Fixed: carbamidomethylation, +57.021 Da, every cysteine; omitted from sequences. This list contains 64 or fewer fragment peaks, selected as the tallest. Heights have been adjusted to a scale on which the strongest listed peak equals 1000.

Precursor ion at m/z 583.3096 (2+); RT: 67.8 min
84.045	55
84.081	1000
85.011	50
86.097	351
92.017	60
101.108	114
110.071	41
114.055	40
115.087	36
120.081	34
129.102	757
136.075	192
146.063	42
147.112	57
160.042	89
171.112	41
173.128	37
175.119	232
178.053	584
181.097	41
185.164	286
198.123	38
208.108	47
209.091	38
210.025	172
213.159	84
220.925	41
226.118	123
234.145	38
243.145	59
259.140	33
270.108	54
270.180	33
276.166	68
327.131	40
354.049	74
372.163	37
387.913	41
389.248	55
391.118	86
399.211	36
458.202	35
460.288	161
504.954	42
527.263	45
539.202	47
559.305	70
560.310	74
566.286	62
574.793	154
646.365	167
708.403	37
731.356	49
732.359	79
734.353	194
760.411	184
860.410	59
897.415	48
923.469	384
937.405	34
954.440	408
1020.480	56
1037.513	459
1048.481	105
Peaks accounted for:
175.119	y1
276.166	y2
389.248	y3
460.288	y4
646.365	y5
760.411	y6
923.469	y7
1037.513	y8
243.145	b2
259.140	y2-NH3
1020.480	y8-NH3
226.118	b2-NH3
101.108	a1
574.793	precursor-NH3 2+
372.163	int(NWA)
84.081	imm(K-NH3)
86.097	imm(L/I)
136.075	imm(Y)
Ranked matches: {"KNYNWAITR": "near certain, 99%"}
Mass error: +0.6 ppm | Explained intensity: 46% | Protein's organism: Homo sapiens | Neutral mass: 1164.605 Da | Residues the ladder does not order: none

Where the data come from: Species in the dataset: Homo sapiens and Mus musculus. Enzyme used for proteolysis: trypsin. Recorded on Q Exactive.